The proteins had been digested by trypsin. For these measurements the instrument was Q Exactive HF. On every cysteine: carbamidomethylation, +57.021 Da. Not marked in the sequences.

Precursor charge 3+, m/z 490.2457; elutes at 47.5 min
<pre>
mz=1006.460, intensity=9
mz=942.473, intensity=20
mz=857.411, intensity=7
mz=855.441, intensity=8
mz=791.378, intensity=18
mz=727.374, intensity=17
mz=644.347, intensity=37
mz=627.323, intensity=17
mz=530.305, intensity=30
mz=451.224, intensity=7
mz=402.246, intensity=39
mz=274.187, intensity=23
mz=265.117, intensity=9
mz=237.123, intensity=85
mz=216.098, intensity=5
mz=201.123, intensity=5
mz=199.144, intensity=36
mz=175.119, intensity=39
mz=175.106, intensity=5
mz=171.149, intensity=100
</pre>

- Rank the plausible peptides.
  VVTYSQM(ox)NQQVR [secure, 99%]

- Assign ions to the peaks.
  171.149  a2
237.123  TY-CO internal
175.119  y1
402.246  y3
644.347  y5
199.144  b2
530.305  y4
274.187  y2
942.473  y8-CH4SO
791.378  y6
627.323  y5-NH3
265.117  TY internal
855.441  y7-CH4SO
201.123  VT internal
216.098  SQ internal

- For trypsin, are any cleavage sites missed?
  Zero.

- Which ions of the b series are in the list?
  b2.

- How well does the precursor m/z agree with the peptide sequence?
  Error +0.9 ppm vs. calculated m/z 490.2453.

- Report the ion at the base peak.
  m/z 171.149 is assigned as a2, that is, the first 2 residues (VV), charge 1+, minus CO.